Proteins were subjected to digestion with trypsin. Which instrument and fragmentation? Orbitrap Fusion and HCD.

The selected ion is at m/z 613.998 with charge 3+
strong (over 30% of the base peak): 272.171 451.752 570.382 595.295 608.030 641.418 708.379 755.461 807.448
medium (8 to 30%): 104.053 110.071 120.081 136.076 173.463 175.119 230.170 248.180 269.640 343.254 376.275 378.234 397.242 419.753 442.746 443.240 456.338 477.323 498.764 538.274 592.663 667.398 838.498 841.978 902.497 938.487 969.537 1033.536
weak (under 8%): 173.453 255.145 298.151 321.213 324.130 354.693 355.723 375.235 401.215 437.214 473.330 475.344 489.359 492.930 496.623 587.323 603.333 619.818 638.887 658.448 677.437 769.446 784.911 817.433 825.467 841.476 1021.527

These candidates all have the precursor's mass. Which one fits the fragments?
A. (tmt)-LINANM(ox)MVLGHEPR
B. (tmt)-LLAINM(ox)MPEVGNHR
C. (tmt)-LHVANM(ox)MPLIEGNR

Option A.

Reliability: 0.99
Peak identities: 104.053 -> imm(M), 110.071 -> imm(H), 175.119 -> y1, 230.170 -> cleaved tag, 255.145 -> y2-17, 269.640 -> y4^2, 272.171 -> y2, 298.151 -> y5^2, 324.130 -> int. GHE, 343.254 -> b1, 354.693 -> y6^2, 401.215 -> y3, 437.214 -> int. LGHE, 456.338 -> b2, 538.274 -> y4, 570.382 -> b3, 592.663 -> precursor-64^3, 595.295 -> y5, 641.418 -> b4, 708.379 -> y6, 755.461 -> b5, 784.911 -> b12^2, 807.448 -> y7, 838.498 -> b6-64, 902.497 -> b6, 938.487 -> y8, 969.537 -> b7-64, 1021.527 -> y9-64, 1033.536 -> b7